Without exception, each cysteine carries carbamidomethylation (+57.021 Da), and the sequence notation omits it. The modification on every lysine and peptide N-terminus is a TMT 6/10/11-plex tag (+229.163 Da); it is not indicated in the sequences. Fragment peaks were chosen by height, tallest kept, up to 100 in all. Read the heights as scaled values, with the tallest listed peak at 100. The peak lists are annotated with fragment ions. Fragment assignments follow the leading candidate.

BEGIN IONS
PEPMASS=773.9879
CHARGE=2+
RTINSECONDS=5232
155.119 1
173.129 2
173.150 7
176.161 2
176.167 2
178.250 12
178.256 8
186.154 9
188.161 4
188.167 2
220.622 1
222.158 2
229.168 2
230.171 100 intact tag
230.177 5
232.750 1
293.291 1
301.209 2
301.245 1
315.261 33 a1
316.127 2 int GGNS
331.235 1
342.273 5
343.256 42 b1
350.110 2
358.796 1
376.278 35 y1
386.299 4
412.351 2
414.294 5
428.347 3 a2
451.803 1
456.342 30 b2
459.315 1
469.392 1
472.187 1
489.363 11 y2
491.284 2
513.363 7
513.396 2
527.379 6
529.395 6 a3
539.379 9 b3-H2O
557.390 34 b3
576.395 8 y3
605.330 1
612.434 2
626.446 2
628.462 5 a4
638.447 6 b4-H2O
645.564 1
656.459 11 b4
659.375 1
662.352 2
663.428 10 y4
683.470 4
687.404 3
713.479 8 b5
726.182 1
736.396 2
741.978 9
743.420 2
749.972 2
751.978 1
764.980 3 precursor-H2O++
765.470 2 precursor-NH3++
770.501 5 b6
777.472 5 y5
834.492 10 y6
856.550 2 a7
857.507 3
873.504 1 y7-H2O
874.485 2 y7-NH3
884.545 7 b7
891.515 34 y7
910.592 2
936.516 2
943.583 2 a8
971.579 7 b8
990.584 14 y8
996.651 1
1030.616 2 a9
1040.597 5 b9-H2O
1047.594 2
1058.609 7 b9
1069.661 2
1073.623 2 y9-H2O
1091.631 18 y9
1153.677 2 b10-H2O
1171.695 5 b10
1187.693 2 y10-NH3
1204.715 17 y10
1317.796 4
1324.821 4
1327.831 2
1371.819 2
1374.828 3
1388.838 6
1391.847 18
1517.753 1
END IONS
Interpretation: ILTVGGNSSIK (0.99)
Modifications: only the fixed ones
Formula: C63[13C]8H125N15[15N]2O20
Calculated monoisotopic mass: 1545.9496 Da
Mass error: +7.5 ppm
Matched intensity: 72%
Bonds covered: 10 of 10
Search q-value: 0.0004
Source protein: Tripartite tricarboxylate transporter family receptor (Dhaf_2061, B8FRW0)
Residues: 143-153
Protein's organism: Desulfitobacterium hafniense

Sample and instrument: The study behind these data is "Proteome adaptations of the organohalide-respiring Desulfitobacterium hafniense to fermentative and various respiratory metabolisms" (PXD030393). Source organism: Desulfitobacterium hafniense DCB-2. The sample: strain: DCB-2; material: cells; extract: OFF-Gel peptide fraction; fraction: 12. The digesting enzyme was trypsin. MS/MS on Orbitrap Fusion Lumos, fragmentation by HCD.